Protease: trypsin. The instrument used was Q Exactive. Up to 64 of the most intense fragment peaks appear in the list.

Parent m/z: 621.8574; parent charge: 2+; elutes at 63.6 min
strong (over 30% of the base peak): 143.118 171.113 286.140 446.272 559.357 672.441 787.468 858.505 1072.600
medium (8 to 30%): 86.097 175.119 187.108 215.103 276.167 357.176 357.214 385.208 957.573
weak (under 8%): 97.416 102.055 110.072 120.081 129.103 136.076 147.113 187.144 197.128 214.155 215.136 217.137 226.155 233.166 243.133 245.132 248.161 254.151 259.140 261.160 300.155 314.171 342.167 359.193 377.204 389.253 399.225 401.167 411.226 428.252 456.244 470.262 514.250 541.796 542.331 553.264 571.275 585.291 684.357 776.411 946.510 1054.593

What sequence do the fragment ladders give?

With a charge of 2+, the precursor at m/z 621.8574 amounts to 1241.700 Da as a neutral molecule.

For the y series, read from the C-terminus and start from water plus a proton (19.018):
y1 175.119: +156.101 = R
y2 276.167: +101.048 = T
y3 389.253: +113.086 = L/I
y4 446.272: +57.019 = G
y5 559.357: +113.085 = L/I
y6 672.441: +113.084 = L/I
y7 787.468: +115.027 = D
y8 858.505: +71.037 = A
y9 957.573: +99.068 = V
y10 1072.600: +115.027 = D
From the last y ion to the intact peptide (MH+): 170.11 = a gap (could be A + V, or G + L/I, in either order)

b ladder, read from the N-terminal end, beginning with a proton (1.007):
b2 171.113: +170.106 = a gap (could be A + V, or G + L/I, in either order)
b3 286.140: +115.027 = D
b4 385.208: +99.068 = V
b5 456.244: +71.036 = A
b6 571.275: +115.031 = D
b7 684.357: +113.082 = L/I

Combined: [gap 170.106]DVADLLGLTR. These steps give only the mass of each gap. Mass does not tell L from I, so L stands for either.

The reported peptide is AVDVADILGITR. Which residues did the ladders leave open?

AV weighs 170.106, for the gap of 170.106.
The whole peptide comes to 1241.698 Da, against 1241.700 measured.

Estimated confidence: 99%
Assigned peaks: 175.119 (y1), 276.167 (y2), 389.253 (y3), 446.272 (y4), 559.357 (y5), 672.441 (y6), 787.468 (y7), 858.505 (y8), 957.573 (y9), 1072.600 (y10), 171.113 (b2), 286.140 (b3), 385.208 (b4), 456.244 (b5), 571.275 (b6), 684.357 (b7), 259.140 (y2-NH3), 542.331 (y5-NH3), 1054.593 (y10-H2O), 553.264 (b6-H2O), 143.118 (a2), 357.214 (a4), 428.252 (a5), 187.108 (int. VD-CO), 187.144 (int. IT-CO), 197.128 (int. IT-H2O), 215.103 (int. VD), 215.136 (int. IT), 300.155 (int. ADI), 314.171 (int. VDV), 399.225 (int. VADI), 401.167 (int. DVAD), 86.097 (imm. L/I)